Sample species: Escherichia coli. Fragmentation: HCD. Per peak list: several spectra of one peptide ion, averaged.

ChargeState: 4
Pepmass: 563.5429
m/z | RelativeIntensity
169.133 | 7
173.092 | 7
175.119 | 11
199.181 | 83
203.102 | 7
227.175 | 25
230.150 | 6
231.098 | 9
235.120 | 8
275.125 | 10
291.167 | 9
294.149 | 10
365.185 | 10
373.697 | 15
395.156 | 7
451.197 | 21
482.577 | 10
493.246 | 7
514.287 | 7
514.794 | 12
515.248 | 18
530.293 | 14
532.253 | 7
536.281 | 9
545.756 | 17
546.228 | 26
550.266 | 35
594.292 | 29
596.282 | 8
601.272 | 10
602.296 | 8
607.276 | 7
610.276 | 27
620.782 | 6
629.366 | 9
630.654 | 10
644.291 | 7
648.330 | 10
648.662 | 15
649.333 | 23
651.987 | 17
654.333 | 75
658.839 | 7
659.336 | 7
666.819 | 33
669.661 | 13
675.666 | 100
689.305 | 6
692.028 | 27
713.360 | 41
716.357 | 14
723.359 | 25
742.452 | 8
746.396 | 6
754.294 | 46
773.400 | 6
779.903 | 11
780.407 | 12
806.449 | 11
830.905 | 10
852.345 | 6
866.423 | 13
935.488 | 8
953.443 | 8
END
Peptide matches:
1. LLASEKDRHEHELVTQAM(ox)K: 99%
Modifications: oxidation on M18; Chemical formula: C95H159N29O32S; Monoisotopic mass: 2250.1427 Da; Bonds covered: 11 of 18; From protein: Isochorismate synthase EntC (entC, P0AEJ2); Species: Escherichia coli
Fragment annotation:
294.15: y2
365.19: y3
493.25: y4
594.29: y5
806.45: y7
935.49: y8
651.99: y16 3+
675.67: y17 3+
713.36: y18 3+
227.18: b2
514.29: b5
658.84: b11 2+
723.36: b12 2+
482.58: b12 3+
779.90: b13 2+
230.15: y2-CH4SO
530.29: y5-CH4SO
629.37: y6-CH4SO
742.45: y7-CH4SO
199.18: a2
659.34: b11 2+ iso1
780.41: b13 2+ iso1